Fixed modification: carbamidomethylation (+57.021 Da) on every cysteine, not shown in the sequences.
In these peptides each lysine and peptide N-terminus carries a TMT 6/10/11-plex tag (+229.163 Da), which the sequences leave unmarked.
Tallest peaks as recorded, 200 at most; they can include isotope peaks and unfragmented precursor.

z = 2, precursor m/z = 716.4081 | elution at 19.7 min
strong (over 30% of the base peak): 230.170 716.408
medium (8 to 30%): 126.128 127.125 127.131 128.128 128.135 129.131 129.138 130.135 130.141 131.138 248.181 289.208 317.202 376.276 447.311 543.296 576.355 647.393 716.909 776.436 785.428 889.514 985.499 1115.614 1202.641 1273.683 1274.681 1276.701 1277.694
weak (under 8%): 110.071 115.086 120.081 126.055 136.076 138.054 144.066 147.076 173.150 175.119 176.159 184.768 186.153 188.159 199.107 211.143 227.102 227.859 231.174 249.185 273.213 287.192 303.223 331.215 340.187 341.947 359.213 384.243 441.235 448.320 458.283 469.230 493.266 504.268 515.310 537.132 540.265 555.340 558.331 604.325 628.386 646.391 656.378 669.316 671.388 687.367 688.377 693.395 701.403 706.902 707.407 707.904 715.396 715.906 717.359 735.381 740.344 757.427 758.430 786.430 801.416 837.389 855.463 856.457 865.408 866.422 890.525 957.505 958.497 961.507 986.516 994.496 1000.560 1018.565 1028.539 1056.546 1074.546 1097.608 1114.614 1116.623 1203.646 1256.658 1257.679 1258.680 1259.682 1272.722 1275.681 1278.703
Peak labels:
mz,ion
376.28,y1 +K
447.31,y2 +A
576.36,y3 +E
647.39,y4 +A
776.44,y5 +Q(deam)
889.51,y6 +L
1018.57,y7 +E
1115.61,y8 +P
317.20,b1 +S
543.30,b3 +PE
656.38,b4 +L
785.43,b5 +Q(deam)
856.46,b6 +A
985.50,b7 +E
1056.55,b8 +A
1000.56,y7-H2O
1097.61,y8-H2O
289.21,a1
515.31,a3
628.39,a4
757.43,a5
957.51,a7
1028.54,a8
707.41,p-H2O++
716.41,p++
199.11,int PE-CO
227.10,int PE
340.19,int PEL
469.23,int PELQ(deam)
540.27,int PELQ(deam)A
230.17,cleaved tag
126.13,tag reporter
127.13,tag reporter
127.13,tag reporter
128.13,tag reporter
128.14,tag reporter
129.13,tag reporter
129.14,tag reporter
130.14,tag reporter
130.14,tag reporter
131.14,tag reporter
231.17,cleaved tag isotope
707.90,p-H2O++ isotope
716.91,p++ isotope
758.43,a5 isotope
786.43,b5 isotope
890.53,y6 isotope
1116.62,y8 isotope
Assignment: SPELQ(deam)AEAK, secure
PTMs: deamidation on Q5; Molecular formula: C57[13C]8H108N12[15N]2O21; Mass error: -0.4 ppm; Explained intensity: 76%; Backbone bonds with an ion: 8 of 8; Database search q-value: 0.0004; Source protein: Apolipoprotein A-II (APOA2, P02652); Residues whose order the peaks leave open: none

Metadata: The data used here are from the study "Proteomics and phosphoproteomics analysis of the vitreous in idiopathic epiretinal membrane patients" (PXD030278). Taxon: Homo sapiens. Sample details: material: vitreous humor. Enzyme used for proteolysis: trypsin. Precursors were fragmented using HCD; instrument: Orbitrap Exploris 480.